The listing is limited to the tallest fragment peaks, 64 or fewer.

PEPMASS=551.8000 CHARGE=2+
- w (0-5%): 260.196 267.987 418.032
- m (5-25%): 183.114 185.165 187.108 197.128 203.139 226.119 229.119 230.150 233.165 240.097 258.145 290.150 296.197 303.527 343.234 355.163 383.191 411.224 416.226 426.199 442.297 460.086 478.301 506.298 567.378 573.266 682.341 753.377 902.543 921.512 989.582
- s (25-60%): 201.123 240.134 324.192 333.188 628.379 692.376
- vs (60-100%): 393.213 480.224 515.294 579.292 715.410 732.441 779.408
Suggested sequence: [Gln->pyro-Glu]-QIVSLVM[Oxidation]GTR
Confidence: near certain, 99%
Runners-up: none
Modified residues: cyclisation to pyroglutamate on the N-terminus and oxidation on M7; Formula: C47H83N13O15S; Cleavages seen: 5 of 9; Protein match: Magnesium-chelatase 67 kDa subunit (bchD, Q93SW0); Position in protein: 176-185; Protein's organism: Chlorobaculum tepidum; Order taken from the database: Q1-V3, G8-R10
Fragment matches: {"y(3)": 333.19, "y(4)": 480.22, "y(5)": 579.29, "y(5)++": 290.15, "y(6)": 692.38, "y(7)": 779.41, "b(3)": 324.19, "b(4)": 411.22, "y(4)-CH4SO": 416.23, "y(5)-CH4SO": 515.29, "y(6)-CH4SO": 628.38, "y(7)-CH4SO": 715.41, "b(4)-H2O": 393.21, "b(5)-H2O": 506.30, "a(2)": 197.13, "a(3)": 296.20, "int VS": 187.11}
Probable co-eluting peptide: ISGIPAYLLR, charge 2, m/z 551.83; its peaks: b(2) 201.12, b(3) 258.15, y(6) 732.44, y(8) 902.54, y(9) 989.58

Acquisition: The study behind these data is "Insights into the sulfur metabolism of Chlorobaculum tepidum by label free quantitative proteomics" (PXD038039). Organism(s): Chlorobaculum tepidum TLS. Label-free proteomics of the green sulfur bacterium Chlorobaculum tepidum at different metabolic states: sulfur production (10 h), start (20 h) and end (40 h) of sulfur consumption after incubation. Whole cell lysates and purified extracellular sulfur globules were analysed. Lysis in S-TRAP buffer, TCEP/IAA, S-TRAP digestion, C18 desalting; nanoLC (C18, 45 min gradient for globules, 180 min for cells) on Orbitrap Fusion Lumos, DDA, HCD. Experimental condition: material: extracellular sulfur globules; time: 40 hours post incubation. The sample was digested using trypsin. Fragmentation was done with HCD.